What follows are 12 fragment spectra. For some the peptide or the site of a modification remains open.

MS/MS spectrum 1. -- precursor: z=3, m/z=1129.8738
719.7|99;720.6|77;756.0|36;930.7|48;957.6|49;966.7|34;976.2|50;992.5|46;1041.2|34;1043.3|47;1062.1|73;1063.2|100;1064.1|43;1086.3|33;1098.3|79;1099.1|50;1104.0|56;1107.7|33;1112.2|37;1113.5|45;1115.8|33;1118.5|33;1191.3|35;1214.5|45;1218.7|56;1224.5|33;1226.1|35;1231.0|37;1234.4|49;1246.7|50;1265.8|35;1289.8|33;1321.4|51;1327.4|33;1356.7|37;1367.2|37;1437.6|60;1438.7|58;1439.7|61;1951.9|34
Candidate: YTIIVSATASDAAPLQ[Deamidated]YLAPYSGC[Carbamidomethyl]AM[Oxidation]GEFFR
ID confidence: 35%
Not ruled out: YTIIVSATASDAAPLQYLAPYSGC[Carbamidomethyl]AM[Oxidation]GEFFR as its M+1 isotope [10%]
Assignments (first sequence): 1437.6 (y12), 957.6 (y16^2), 1098.3 (y19^2), 1191.3 (y21^2), 1234.4 (y22^2), 976.2 (b19^2), 1367.2 (b26^2), 1246.7 (b13-H2O), 1438.7 (y12 iso1)

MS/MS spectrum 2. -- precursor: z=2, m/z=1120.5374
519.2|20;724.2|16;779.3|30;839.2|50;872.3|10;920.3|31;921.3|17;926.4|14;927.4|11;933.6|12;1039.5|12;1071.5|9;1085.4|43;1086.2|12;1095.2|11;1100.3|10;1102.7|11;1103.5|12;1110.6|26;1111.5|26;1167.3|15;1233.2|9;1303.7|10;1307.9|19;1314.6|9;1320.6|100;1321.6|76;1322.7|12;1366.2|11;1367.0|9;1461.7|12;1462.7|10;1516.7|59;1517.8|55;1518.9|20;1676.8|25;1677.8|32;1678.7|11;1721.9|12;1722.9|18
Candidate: SDDFVC[Carbamidomethyl]PVPIALFFIN[Deamidated]GDGR
ID confidence: 85%
Not ruled out: none close
Explained intensity: 71%
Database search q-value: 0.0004
Assignments: 519.2 (y5), 779.3 (y7), 926.4 (y8), 1039.5 (y9), 1110.6 (y10), 1320.6 (y12), 1516.7 (y14), 1676.8 (y15), 839.2 (y15^2), 724.2 (b6), 920.3 (b8), 1314.6 (b12), 1461.7 (b13), 1721.9 (b15), 1303.7 (y12-NH3), 1111.5 (p-H2O^2), 921.3 (b8 iso1), 1321.6 (y12 iso1), 1462.7 (b13 iso1), 1517.8 (y14 iso1), 1677.8 (y15 iso1)

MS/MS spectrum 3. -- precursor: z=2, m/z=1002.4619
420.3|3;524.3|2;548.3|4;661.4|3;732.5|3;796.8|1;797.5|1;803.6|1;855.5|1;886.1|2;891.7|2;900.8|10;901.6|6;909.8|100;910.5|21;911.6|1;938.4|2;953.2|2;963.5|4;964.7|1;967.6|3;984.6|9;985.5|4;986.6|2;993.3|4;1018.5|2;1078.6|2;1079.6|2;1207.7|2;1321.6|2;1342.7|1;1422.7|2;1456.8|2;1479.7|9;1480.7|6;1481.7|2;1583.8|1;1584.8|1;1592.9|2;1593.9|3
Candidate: GQPQ[Deamidated]IGTNEDC[Carbamidomethyl]AALQTGSR
ID confidence: 45%
Not ruled out: GQPQIGTNEDC[Carbamidomethyl]AALQTGSR as its M+1 isotope [25%]; GQ[Deamidated]PQIGTNEDC[Carbamidomethyl]AALQTGSR [20%]
From protein: C-type lectin domain-containing protein (A0A8W8P4E8)
Position in protein: 199-217
Assignments (first sequence): 420.3 (y4), 548.3 (y5), 661.4 (y6), 732.5 (y7), 803.6 (y8), 963.5 (y9), 1321.6 (y12), 1479.7 (y14), 909.8 (y17^2), 1456.8 (b14), 900.8 (y17-H2O^2), 1480.7 (y14 iso1)

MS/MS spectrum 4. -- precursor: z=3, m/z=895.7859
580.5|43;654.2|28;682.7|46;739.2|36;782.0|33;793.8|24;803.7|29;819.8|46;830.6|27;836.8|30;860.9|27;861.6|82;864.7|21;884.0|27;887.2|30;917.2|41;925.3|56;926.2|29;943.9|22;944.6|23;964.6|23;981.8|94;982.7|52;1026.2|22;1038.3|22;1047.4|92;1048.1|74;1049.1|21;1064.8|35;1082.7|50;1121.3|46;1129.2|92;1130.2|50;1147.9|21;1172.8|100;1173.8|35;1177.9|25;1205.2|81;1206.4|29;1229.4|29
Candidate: DLLSYMLQDELGFPVTTHALQ[Deamidated]HR
ID confidence: 70%
Not ruled out: DLLSYMLQ[Deamidated]DELGFPVTTHALQHR [10%]
Assignments (first sequence): 654.2 (y11^2), 682.7 (y12^2), 739.2 (y13^2), 925.3 (y16^2), 981.8 (y17^2), 1047.4 (y18^2), 1129.2 (y19^2), 1172.8 (y20^2), 1229.4 (y21^2), 819.8 (y21^3), 861.6 (y15^2 or b15^2), 964.6 (y8 or b8)

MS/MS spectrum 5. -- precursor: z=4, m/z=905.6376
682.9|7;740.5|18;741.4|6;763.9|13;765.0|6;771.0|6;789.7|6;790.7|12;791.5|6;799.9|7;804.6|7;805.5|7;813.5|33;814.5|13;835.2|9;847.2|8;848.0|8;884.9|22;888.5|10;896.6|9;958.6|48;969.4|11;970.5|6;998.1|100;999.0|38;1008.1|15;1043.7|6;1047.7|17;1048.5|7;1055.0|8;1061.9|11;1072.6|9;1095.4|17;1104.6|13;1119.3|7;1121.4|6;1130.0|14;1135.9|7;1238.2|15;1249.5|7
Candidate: SEGDFDHWFGAYNVGEDDVN[Deamidated]NASPEEAEAYRK
ID confidence: 25%
Not ruled out: SEGDFDHWFGAYNVGEDDVNN[Deamidated]ASPEEAEAYRK [10%]
Assignments (first sequence): 682.9 (y12^2), 740.5 (y13^2), 969.4 (y17^2), 998.1 (y18^2), 1047.7 (y19^2), 1104.6 (y20^2), 1121.4 (b9), 1249.5 (b11), 763.9 (b13^2), 813.5 (b14^2), 1095.4 (y20-H2O^2), 1061.9 (b19-H2O^2)

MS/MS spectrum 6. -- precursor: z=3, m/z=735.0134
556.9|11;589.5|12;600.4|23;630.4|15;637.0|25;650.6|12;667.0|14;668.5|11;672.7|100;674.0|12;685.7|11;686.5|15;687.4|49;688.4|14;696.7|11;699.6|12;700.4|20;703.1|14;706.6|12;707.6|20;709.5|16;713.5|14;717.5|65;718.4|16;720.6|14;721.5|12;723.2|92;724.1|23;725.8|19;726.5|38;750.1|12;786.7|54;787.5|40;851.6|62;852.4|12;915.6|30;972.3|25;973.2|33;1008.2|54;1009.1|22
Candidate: STANQENN[Deamidated]ARGDSAVSPDQLK
ID confidence: 60%
Not ruled out: STANQEN[Deamidated]NARGDSAVSPDQLK [25%]
Assignments (first sequence): 600.4 (y5), 687.4 (y6), 786.7 (y7), 637.0 (y12^2), 851.6 (y16^2), 915.6 (y17^2), 1008.2 (y19^2), 630.4 (b12^2), 674.0 (b13^2), 709.5 (b14^2), 672.7 (y13^2 or y19^3), 972.3 (b19^2 or y18^2), 688.4 (y6 iso1)

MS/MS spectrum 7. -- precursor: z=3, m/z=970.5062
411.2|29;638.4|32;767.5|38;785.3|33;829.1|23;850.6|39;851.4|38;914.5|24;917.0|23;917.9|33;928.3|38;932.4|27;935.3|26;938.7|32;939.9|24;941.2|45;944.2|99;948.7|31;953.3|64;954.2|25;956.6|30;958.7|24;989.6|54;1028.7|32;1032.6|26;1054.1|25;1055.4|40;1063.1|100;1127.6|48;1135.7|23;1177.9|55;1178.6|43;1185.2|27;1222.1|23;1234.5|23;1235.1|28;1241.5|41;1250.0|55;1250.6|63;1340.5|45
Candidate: AVSLALTEFPILNSIVDANC[Propionamide]ENITYK
ID confidence: 40%
Not ruled out: none close
Assignments: 411.2 (y3), 638.4 (y5), 767.5 (y6), 1055.4 (y8), 1241.5 (y10), 1340.5 (y11), 989.6 (y17^2), 1063.1 (y18^2), 1127.6 (y19^2), 1177.9 (y20^2), 1234.5 (y21^2), 932.4 (b9), 928.3 (b18^2), 1250.6 (b23^2), 1054.1 (y18-H2O^2), 914.5 (b9-H2O), 785.3 (b8 or b15^2), 941.2 (y7 or y16^2)

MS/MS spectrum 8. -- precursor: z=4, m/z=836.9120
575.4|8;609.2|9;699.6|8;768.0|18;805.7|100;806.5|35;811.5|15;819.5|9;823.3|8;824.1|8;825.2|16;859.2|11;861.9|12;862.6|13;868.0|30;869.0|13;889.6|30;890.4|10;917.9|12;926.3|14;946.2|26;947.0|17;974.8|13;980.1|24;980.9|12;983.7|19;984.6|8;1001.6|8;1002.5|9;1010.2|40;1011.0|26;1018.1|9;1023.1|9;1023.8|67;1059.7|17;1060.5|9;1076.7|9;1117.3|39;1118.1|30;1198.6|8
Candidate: YIPKETDDTEDADQIPDIPLDKDDILEVK as its M+1 isotope
ID confidence: 80%
Not ruled out: none close
Assignments: 805.7 (y14^2), 861.9 (y15^2), 575.4 (y15^3), 926.3 (y16^2), 983.7 (y17^2), 1076.7 (y19^2), 811.5 (b14^2), 868.0 (b15^2), 1010.2 (y18-H2O^2)

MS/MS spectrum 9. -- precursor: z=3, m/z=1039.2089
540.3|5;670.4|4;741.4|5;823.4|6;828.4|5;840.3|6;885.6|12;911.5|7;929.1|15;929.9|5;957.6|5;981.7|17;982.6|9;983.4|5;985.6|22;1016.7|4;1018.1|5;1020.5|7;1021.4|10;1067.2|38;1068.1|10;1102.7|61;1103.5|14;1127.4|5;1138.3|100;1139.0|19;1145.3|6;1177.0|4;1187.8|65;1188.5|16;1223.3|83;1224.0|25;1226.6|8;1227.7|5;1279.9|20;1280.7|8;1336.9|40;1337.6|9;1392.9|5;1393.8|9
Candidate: LSEINLAVAAYISDTVIDGVIETLTDNHK as its M+1 isotope
ID confidence: 85%
Not ruled out: none close
Explained intensity: 73%
Assignments: 828.4 (y7), 957.6 (y8), 1226.6 (y11), 885.6 (y16^2), 929.1 (y17^2), 985.6 (y18^2), 1067.2 (y19^2), 1102.7 (y20^2), 1138.3 (y21^2), 1187.8 (y22^2), 1223.3 (y23^2), 1279.9 (y24^2), 1336.9 (y25^2), 670.4 (b6), 741.4 (b7), 840.3 (b8), 911.5 (b9), 540.3 (b5-NH3), 823.4 (b8-NH3), 1127.4 (b11-H2O), 1227.7 (y11 iso1)

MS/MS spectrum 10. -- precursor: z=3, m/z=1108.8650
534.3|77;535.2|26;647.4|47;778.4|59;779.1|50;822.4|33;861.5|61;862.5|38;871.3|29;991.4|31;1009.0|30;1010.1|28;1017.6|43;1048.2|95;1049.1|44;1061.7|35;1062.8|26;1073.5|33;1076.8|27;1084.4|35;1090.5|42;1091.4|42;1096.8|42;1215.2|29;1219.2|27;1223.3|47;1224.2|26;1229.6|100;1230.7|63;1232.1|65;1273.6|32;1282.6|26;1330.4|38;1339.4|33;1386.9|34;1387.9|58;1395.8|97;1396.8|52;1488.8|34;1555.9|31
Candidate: QHPELLVASYNANEDSPNDPDGVTLIWNSK as its M+1 isotope
ID confidence: 85%
Not ruled out: none close
Explained intensity: 55%
Assignments: 534.3 (y4), 647.4 (y5), 861.5 (y7), 1017.6 (y9), 1229.6 (y11), 1555.9 (y14), 778.4 (y14^2), 822.4 (y15^2), 1048.2 (b19^2), 1096.8 (b20^2), 1232.1 (b23^2), 1282.6 (b24^2), 1339.4 (b25^2), 1395.8 (b26^2), 1488.8 (b27^2), 535.2 (y4 iso1), 862.5 (y7 iso1), 1230.7 (y11 iso1)

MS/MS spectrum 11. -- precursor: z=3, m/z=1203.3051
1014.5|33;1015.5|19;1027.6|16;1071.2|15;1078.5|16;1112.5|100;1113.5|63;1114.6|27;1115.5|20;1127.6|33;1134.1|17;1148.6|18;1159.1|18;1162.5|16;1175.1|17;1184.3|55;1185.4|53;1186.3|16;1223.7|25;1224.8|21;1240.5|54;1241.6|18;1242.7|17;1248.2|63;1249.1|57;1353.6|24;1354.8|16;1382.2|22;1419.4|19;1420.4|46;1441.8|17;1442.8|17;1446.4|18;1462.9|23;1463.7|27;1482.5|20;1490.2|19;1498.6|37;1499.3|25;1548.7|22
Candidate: YVIHVASPFPTQTPKEESELIQPAVEGTQAVLK as its M+1 isotope
ID confidence: 85%
Not ruled out: none close
Explained intensity: 57%
Assignments: 1015.5 (y10), 1112.5 (y11), 1240.5 (y12), 1353.6 (y13), 1134.1 (y21^2), 1419.4 (y26^2), 1462.9 (y27^2), 1498.6 (y28^2), 1014.5 (b9), 1441.8 (b13), 1071.2 (b19^2), 1127.6 (b20^2), 1184.3 (b21^2), 1248.2 (b22^2), 1446.4 (b26^2), 1175.1 (b21-H2O^2), 1113.5 (y11 iso1), 1241.6 (y12 iso1), 1354.8 (y13 iso1), 1442.8 (b13 iso1)

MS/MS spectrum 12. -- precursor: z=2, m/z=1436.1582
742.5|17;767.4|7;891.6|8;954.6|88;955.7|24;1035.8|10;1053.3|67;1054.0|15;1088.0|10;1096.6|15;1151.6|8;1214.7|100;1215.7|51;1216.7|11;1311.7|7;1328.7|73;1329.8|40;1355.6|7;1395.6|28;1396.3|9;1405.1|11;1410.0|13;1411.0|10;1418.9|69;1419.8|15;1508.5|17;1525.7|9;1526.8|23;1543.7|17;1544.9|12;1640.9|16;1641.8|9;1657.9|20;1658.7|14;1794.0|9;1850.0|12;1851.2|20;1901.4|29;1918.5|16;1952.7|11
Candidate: QTTDSFSPGTGSM[Oxidation]MVNPYPDFFTSLK
ID confidence: 60%
Not ruled out: QTTDSFSPGTGSMM[Oxidation]VNPYPDFFTSLK [25%]
Assignments (first sequence): 742.5 (y6), 954.6 (y8), 1214.7 (y10), 1328.7 (y11), 1850.0 (y16), 1053.3 (y19^2), 1096.6 (y20^2), 767.4 (b7), 1543.7 (b15), 1657.9 (b16), 1311.7 (y11-NH3), 1525.7 (b15-H2O), 1526.8 (b15-NH3), 955.7 (y8 iso1), 1215.7 (y10 iso1), 1329.8 (y11 iso1), 1544.9 (b15 iso1), 1658.7 (b16 iso1)

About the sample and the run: The biological material was derived from Magallana gigas. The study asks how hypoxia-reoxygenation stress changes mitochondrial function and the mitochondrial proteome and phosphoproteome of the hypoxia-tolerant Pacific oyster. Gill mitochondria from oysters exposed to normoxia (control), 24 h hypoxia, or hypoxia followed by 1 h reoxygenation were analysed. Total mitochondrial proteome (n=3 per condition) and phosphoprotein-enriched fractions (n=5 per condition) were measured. The peptides come from proteins digested with trypsin. Low-resolution MS/MS; allow 0.5 m/z on fragment masses.